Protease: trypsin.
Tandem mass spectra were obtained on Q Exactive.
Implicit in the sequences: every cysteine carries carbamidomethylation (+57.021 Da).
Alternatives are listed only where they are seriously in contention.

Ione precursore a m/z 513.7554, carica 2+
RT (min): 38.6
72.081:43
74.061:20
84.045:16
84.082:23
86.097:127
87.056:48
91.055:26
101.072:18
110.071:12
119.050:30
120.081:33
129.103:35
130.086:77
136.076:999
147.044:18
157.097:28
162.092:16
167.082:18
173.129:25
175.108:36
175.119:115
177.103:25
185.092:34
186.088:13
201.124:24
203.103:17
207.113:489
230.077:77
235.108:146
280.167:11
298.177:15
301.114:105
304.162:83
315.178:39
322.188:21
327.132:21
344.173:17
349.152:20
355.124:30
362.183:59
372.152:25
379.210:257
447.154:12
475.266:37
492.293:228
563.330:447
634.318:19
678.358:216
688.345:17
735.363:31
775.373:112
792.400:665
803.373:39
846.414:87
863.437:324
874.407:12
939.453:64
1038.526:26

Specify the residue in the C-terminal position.
R (arginine).

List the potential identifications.
YANDAIGFR, confident, 99%

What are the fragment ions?
mz,ion
175.119,y1
322.188,y2
379.210,y3
492.293,y4
563.330,y5
678.358,y6
792.400,y7
863.437,y8
235.108,b2
349.152,b3
362.183,y3-NH3
475.266,y4-NH3
775.373,y7-NH3
846.414,y8-NH3
447.154,b4-NH3
207.113,a2
186.088,int. AN
230.077,int. ND
301.114,int. AND
372.152,int. ANDA
86.097,L/I immonium
87.056,N immonium
120.081,F immonium
136.076,Y immonium
Further peaks fit a co-eluting peptide: TTPSIVGFTSKDER [z=3] - b2 203.103, y2 304.162, y5 634.318, y6 735.363, y8 939.453, y9 1038.526